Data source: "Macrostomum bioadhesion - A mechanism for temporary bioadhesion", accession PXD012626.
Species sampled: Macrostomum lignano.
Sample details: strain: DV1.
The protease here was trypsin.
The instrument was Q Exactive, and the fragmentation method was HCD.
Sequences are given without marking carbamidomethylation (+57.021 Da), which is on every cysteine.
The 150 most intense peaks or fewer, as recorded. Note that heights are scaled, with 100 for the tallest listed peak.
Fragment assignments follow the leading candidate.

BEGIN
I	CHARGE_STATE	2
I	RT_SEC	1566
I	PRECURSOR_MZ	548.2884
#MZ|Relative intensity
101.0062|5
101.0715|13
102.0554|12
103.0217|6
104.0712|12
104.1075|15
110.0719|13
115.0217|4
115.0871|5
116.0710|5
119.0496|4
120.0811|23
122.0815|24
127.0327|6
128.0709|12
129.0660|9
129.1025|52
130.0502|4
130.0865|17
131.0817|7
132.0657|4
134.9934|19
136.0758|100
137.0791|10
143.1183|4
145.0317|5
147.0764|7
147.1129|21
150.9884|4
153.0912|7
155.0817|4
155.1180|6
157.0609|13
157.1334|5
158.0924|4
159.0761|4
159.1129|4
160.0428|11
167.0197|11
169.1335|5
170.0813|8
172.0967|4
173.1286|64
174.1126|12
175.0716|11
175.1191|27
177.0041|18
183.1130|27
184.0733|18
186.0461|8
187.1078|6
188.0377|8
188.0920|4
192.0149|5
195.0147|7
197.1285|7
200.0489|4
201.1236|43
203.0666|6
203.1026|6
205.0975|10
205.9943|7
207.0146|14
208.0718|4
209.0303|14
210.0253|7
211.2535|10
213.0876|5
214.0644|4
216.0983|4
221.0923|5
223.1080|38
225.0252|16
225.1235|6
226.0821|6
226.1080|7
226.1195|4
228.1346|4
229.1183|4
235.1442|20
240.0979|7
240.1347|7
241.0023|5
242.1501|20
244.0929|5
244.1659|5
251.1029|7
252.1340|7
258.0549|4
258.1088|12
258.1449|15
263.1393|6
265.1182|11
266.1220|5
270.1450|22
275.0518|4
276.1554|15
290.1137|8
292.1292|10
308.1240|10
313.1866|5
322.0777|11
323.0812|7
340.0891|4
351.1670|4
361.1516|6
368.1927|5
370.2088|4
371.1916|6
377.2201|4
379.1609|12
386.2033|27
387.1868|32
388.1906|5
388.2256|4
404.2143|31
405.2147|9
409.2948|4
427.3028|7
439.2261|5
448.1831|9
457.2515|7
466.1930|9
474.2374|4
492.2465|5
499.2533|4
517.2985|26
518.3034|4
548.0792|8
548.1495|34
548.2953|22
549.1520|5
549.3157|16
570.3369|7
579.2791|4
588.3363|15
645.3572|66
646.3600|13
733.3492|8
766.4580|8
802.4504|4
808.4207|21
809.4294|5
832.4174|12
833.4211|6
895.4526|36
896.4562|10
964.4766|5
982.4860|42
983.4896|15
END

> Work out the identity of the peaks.
ion	m/z
y1+	147.1129
y2+	276.1554
y3+	404.2143
y4+	517.2985
y5+	588.3363
y6+	645.3572
y7+	808.4207
y8+	895.4526
y9+	982.4860
b2+	201.1236
b6+	579.2791
y1-H2O+	129.1025
y1-NH3+	130.0865
y2-H2O+	258.1449
y3-H2O+	386.2033
y3-NH3+	387.1868
y8-H2O++	439.2261
y9-H2O+	964.4766
b2-H2O+	183.1130
b3-H2O+	270.1450
a2+	173.1286
internal GA	129.0660
internal SS-CO	147.0764
internal SS-H2O	157.0609
internal SS	175.0716
internal YG	221.0923
internal SY-CO	223.1080
internal QE-H2O	240.0979
internal IQ	242.1501
internal SY	251.1029
internal QE	258.1088
internal SYG-H2O	290.1137
internal YGA	292.1292
internal SYG	308.1240
internal AIQ	313.1866
internal GAIQ	370.2088
internal IQE	371.1916
internal SYGA	379.1609
internal YGAI	405.2147
immonium Q	101.0715
immonium E	102.0554
immonium Y	136.0758
immonium Y isotope	137.0791
y3-NH3+ isotope	388.1906
y4+ isotope	518.3034
y6+ isotope	646.3600
y7+ isotope	809.4294
y8+ isotope	896.4562
y9+ isotope	983.4896

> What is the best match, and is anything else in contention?
ISSYGAIQEK - very strong, 99%

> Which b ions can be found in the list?
b2 and b6.

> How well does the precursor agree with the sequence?
The calculated m/z comes out at 548.2877, for an error of +1.3 ppm.

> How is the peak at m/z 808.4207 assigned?
The peak at m/z 808.4207 is y7+: the last 7 residues (YGAIQEK), charge 1+.